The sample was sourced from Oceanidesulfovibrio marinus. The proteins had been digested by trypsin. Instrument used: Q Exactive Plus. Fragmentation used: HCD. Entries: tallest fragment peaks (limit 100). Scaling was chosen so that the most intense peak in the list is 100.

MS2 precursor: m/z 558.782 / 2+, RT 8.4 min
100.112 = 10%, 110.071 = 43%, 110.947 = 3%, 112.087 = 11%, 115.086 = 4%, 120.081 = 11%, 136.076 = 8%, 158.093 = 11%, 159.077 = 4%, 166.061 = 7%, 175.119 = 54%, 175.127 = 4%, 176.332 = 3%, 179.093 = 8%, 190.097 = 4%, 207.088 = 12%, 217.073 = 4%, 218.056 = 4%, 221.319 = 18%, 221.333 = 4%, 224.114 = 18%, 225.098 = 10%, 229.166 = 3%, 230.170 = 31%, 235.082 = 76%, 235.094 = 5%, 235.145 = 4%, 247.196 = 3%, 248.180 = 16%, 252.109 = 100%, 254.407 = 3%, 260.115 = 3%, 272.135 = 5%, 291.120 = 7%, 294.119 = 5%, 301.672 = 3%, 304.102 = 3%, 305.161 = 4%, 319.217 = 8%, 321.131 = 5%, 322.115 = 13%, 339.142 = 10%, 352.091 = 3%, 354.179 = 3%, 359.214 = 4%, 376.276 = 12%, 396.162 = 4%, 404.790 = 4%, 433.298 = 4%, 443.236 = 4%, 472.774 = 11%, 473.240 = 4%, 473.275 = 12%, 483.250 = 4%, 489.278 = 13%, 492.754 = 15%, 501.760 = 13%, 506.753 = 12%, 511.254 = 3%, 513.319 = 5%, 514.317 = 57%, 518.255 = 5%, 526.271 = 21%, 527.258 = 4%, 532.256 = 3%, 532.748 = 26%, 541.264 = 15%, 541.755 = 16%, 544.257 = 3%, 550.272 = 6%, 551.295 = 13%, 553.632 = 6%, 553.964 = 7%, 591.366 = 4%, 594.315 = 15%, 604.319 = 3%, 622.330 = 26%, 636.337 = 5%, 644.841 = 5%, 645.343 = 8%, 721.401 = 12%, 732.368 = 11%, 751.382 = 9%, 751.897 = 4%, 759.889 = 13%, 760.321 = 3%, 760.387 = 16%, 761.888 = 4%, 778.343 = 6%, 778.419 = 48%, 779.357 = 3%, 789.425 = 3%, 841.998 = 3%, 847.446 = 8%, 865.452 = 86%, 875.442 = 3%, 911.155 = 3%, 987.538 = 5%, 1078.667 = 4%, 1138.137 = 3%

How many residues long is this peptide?
Its length is 11 residues.

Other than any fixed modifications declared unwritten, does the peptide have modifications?
Nope.

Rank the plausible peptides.
NHSGVAGTAFR (confidence 99%)

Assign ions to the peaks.
110.071 → imm H
112.087 → imm R-NH3
120.081 → imm F
158.093 → y(1)-NH3+
159.077 → int(GT)
175.119 → y(1)+
207.088 → int(HS-H2O)
224.114 → a(2)+
225.098 → int(HS)
235.082 → b(2)-NH3+
252.109 → b(2)+
305.161 → y(2)-NH3+
321.131 → b(3)-H2O+
322.115 → b(3)-NH3+
339.142 → b(3)+
396.162 → b(4)+
492.754 → y(10)-H2O++
501.760 → y(10)++
550.272 → prec-NH3++
551.295 → y(5)+
604.319 → y(6)-H2O+
622.330 → y(6)+
721.401 → y(7)+
778.343 → b(9)-NH3+
778.419 → y(8)+
847.446 → y(9)-H2O+
865.452 → y(9)+